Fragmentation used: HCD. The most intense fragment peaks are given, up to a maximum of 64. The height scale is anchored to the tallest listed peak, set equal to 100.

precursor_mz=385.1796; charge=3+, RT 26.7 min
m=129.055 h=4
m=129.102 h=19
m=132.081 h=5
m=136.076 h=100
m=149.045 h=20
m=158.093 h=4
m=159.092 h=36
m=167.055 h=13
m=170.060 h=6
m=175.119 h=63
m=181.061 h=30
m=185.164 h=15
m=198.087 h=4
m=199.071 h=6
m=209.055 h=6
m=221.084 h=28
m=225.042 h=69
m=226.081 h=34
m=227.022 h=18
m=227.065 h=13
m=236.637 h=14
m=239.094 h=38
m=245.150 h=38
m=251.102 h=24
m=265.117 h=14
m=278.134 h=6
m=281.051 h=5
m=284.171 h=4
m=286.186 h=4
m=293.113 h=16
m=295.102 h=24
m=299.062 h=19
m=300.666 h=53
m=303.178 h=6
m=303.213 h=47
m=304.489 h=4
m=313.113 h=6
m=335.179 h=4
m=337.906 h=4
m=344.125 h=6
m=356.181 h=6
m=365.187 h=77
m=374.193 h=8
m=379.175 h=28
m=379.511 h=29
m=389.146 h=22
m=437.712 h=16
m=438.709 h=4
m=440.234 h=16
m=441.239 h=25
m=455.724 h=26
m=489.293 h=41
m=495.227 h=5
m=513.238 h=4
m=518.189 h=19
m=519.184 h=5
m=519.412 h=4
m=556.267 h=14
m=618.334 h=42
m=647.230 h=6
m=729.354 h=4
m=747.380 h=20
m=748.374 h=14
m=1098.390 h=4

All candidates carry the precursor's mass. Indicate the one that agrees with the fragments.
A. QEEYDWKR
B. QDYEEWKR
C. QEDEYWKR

B.

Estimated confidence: very high
Peak annotations: 175.119 (y1 +R); 303.213 (y2 +K); 489.293 (y3 +W); 245.150 (y3(2+)); 618.334 (y4 +E); 747.380 (y5 +E); 374.193 (y5(2+)); 455.724 (y6(2+) +Y); 513.238 (y7(2+) +D); 158.093 (y1-17); 286.186 (y2-17); 236.637 (y3-17(2+)); 300.666 (y4-18(2+)); 365.187 (y5-18(2+)); 226.081 (b2-18); 227.065 (b2-17); 389.146 (b3-18); 518.189 (b4-18); 647.230 (b5-18); 379.175 (p-18(3+)); 265.117 (internal YE-28); 293.113 (internal YE); 136.076 (imm. Y); 159.092 (imm. W); 379.511 (p-18(3+) 13C)